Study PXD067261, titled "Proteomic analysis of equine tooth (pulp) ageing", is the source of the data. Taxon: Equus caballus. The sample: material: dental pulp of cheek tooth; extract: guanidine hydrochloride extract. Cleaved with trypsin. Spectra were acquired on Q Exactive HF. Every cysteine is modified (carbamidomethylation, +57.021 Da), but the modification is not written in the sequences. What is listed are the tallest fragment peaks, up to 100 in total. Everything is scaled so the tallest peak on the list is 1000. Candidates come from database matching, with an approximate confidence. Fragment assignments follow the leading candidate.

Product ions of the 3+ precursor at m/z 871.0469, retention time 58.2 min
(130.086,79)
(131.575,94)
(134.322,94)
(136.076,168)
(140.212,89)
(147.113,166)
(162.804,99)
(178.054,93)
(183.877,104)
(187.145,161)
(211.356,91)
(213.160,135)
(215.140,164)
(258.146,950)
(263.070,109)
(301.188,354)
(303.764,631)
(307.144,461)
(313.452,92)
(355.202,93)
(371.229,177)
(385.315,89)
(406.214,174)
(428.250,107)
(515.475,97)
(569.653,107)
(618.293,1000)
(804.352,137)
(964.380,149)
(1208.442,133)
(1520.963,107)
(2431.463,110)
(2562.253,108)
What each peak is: 130.086 y1-NH3+ | 147.113 y1+ | 213.160 int. IV | 258.146 b3+ | 263.070 int. DM[Oxidation] | 307.144 y2+ | 371.229 b4+ | 406.214 y3+ | 618.293 y5+ | 804.352 y7+ | 964.380 y8+
Best match: SGIIVAIDDSAVDM[Oxidation]DECGEPDVCK
Probability: 0.90
PTMs: oxidation on M14
Calculated monoisotopic mass: 2610.1135 Da
Error: +2.0 ppm
Protein: Fibrillin-1 (FBN1, F7CKI7)
Protein positions: 2118-2141
Protein's organism: Equus caballus
Cleavage: one end was not made by the enzyme
Residues whose order the peaks leave open: S1-I3, V5-E16, G18-E19, P20-D21